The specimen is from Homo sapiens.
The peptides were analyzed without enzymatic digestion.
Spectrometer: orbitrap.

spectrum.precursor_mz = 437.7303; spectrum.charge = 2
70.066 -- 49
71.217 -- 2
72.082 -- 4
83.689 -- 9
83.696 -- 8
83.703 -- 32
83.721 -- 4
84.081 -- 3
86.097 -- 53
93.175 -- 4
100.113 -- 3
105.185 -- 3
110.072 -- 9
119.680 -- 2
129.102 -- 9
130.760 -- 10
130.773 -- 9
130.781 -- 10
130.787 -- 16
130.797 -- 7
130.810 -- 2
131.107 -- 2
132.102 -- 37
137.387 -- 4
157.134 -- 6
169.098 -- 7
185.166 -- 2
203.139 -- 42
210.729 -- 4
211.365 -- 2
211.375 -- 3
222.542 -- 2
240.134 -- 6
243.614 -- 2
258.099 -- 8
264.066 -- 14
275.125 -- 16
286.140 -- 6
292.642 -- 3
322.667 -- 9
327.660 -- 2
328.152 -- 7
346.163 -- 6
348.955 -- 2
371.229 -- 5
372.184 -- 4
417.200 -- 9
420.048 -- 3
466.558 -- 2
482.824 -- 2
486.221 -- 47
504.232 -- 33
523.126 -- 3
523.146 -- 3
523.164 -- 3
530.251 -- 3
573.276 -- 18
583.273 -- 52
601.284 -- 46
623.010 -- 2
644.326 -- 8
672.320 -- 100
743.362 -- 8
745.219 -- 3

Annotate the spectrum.
132.102 y1 +L; 203.139 y2 +A; 371.229 y4 +PA; 275.125 b2 +HH; 346.163 b3 +A; 417.200 b4 +A; 504.232 b5 +S; 601.284 b6 +P; 672.320 b7 +A; 743.362 b8 +A; 372.184 b8^2+; 328.152 b3-H2O; 486.221 b5-H2O; 243.614 b5-H2O^2+; 583.273 b6-H2O; 327.660 b7-H2O^2+; 644.326 a7; 169.098 int. PA; 240.134 int. PAA; 70.066 Imm-P; 86.097 Imm-L/I; 110.072 Imm-H

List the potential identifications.
HHAASPAAL (99%)

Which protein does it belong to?
Homeobox protein Nkx-2.1 (NKX2-1, P43699), residues 332 to 340.